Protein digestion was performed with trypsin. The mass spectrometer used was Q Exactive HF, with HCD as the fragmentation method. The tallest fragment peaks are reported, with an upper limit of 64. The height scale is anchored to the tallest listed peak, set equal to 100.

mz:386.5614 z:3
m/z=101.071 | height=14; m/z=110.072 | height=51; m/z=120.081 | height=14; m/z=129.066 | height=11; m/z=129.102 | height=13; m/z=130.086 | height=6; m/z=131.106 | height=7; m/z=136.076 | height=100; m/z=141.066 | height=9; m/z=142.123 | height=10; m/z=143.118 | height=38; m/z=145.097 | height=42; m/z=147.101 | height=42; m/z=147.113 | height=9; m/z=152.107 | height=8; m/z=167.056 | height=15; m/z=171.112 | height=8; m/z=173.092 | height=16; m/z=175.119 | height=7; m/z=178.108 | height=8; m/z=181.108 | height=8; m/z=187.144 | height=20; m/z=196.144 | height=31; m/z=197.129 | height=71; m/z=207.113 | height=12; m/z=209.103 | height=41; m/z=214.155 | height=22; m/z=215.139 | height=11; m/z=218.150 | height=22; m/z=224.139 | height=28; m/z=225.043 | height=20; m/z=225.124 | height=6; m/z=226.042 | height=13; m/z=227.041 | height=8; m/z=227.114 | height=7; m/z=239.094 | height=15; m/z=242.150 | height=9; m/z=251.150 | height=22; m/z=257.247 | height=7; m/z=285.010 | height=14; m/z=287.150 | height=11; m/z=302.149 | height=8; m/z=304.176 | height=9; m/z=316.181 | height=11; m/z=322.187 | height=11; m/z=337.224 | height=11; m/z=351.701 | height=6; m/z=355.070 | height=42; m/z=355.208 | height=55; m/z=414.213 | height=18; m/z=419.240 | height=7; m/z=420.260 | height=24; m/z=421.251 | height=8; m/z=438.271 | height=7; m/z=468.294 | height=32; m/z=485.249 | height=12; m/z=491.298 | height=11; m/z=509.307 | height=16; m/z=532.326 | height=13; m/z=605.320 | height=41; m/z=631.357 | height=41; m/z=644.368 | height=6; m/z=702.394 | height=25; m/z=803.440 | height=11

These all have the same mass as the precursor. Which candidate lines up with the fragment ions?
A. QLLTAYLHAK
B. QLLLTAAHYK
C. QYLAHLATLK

The answer is A. Ion types: b and y; matched: 11 for A, 3 for B and 1 for C.

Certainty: 99%
Assignments:
101.071 a1
110.072 H immonium
129.102 y1-H2O
130.086 y1-NH3
136.076 Y immonium
147.113 y1
178.108 y3++
214.155 a2
218.150 y2
224.139 b2-H2O
225.124 b2-NH3
242.150 b2
316.181 y5++
322.187 internal-LHA
337.224 b3-H2O
351.701 y6++
355.208 y3
414.213 internal-YLH
438.271 b4-H2O
468.294 y4
485.249 internal-AYLH
509.307 b5-H2O
631.357 y5
702.394 y6
803.440 y7